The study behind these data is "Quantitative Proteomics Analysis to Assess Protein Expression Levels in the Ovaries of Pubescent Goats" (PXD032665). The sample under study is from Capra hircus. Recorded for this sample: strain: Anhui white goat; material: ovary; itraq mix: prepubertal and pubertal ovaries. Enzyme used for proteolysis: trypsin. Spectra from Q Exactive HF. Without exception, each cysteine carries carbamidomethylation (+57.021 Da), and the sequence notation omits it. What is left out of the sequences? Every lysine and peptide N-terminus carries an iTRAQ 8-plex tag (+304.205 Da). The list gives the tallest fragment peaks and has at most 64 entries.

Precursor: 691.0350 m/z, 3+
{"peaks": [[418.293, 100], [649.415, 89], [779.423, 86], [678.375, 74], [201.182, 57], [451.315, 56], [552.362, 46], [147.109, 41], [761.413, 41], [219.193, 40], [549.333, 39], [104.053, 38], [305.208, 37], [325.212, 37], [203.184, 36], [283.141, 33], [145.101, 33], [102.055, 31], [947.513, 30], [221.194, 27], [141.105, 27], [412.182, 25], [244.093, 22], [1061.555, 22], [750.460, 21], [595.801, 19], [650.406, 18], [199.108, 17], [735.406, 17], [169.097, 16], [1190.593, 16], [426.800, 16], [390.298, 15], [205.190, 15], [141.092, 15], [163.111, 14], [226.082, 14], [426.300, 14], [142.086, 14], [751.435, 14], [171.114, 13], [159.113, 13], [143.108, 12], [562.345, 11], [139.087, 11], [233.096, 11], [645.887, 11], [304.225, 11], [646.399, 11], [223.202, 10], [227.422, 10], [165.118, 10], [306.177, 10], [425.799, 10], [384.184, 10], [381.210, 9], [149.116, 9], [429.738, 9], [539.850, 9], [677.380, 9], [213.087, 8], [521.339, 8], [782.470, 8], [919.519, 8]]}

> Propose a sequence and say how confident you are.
{"LMETPANEMTPTK": "99%"}

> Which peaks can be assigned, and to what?
y1 = 451.315, y2 = 552.362, y3 = 649.415, y3(2+) = 325.212, y4 = 750.460, b1 = 418.293, b2 = 549.333, b3 = 678.375, b4 = 779.423, b6 = 947.513, b7 = 1061.555, b8 = 1190.593, b4-H2O = 761.413, a1 = 390.298, a2 = 521.339, a6 = 919.519, internal PA = 169.097, internal TP-CO = 171.114, internal TP = 199.108, internal NE-H2O = 226.082, internal MT = 233.096, internal NE = 244.093, internal TPAN = 384.184, internal PANE = 412.182, imm. E = 102.055, imm. M = 104.053

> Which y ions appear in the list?
y1, y2, y3 and y4.

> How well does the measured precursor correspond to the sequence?
Using the theoretical m/z of 691.0390, one obtains an error of -5.7 ppm.

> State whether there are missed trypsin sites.
It has none.

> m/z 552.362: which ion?
m/z 552.362 = y2; the last 2 residues (TK), charge 1+.